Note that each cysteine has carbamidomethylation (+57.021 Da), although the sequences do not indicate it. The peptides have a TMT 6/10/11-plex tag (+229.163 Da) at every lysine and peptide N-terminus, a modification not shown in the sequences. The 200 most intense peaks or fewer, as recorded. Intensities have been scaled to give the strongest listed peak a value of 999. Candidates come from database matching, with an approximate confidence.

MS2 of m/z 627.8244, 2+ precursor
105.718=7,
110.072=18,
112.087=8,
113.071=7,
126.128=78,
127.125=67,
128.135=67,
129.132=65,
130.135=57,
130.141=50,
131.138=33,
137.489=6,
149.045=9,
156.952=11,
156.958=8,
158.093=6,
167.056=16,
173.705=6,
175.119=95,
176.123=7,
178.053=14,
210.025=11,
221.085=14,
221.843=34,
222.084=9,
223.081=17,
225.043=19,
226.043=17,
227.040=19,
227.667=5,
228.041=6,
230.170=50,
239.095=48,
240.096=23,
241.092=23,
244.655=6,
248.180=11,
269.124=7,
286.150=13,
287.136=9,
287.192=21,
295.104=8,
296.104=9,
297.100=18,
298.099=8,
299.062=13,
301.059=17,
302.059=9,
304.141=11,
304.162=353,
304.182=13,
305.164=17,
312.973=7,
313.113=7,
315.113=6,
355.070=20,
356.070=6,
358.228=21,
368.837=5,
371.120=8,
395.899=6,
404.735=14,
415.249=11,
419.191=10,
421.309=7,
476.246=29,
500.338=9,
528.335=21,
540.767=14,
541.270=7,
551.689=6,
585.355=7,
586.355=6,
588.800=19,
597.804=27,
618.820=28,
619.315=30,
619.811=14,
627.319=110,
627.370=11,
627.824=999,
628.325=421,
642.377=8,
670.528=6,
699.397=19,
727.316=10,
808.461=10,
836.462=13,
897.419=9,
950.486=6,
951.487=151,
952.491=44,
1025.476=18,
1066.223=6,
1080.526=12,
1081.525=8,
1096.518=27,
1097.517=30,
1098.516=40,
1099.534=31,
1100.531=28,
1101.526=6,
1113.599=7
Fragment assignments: 175.119 [y1], 304.162 [y2], 419.191 [y3], 727.316 [y7], 897.419 [y9], 287.192 [b1], 358.228 [b2], 415.249 [b3], 528.335 [b4], 585.355 [b5], 642.377 [b6], 699.397 [b7], 836.462 [b8], 951.487 [b9], 476.246 [b9^2+], 1080.526 [b10], 540.767 [b10^2+], 158.093 [y1-NH3], 286.150 [y2-H2O], 287.136 [y2-NH3], 500.338 [a4], 808.461 [a8], 618.820 [precursor-H2O^2+], 619.315 [precursor-NH3^2+], 627.824 [precursor^2+], 110.072 [imm(H)], 112.087 [imm(R-NH3)], 230.170 [tag ion], 126.128 [tag reporter], 127.125 [tag reporter], 128.135 [tag reporter], 129.132 [tag reporter], 130.135 [tag reporter], 130.141 [tag reporter], 131.138 [tag reporter], 176.123 [y1 iso1], 305.164 [y2 iso1], 541.270 [b10^2+ iso1], 619.811 [precursor-NH3^2+ iso1], 628.325 [precursor^2+ iso1], 952.491 [b9 iso1], 1081.525 [b10 iso1]
Best candidate: GAGLGGGHDER - 0.99
Modifications: only the fixed ones
Elemental formula: C48[13C]4H84N17[15N]O18
Calculated monoisotopic mass: 1253.6316 Da
Precursor mass error: +2.1 ppm
Share of listed intensity explained: 76%
Bond coverage: 10 of 10
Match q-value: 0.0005
Protein's organism: Oceanidesulfovibrio marinus
Precursor neutral mass: 1253.634 Da

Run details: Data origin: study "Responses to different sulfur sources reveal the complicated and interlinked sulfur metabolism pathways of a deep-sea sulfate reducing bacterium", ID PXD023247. Taxon: Oceanidesulfovibrio marinus. The digesting enzyme was trypsin. The mass spectrometer used was Q Exactive Plus, with HCD as the fragmentation method.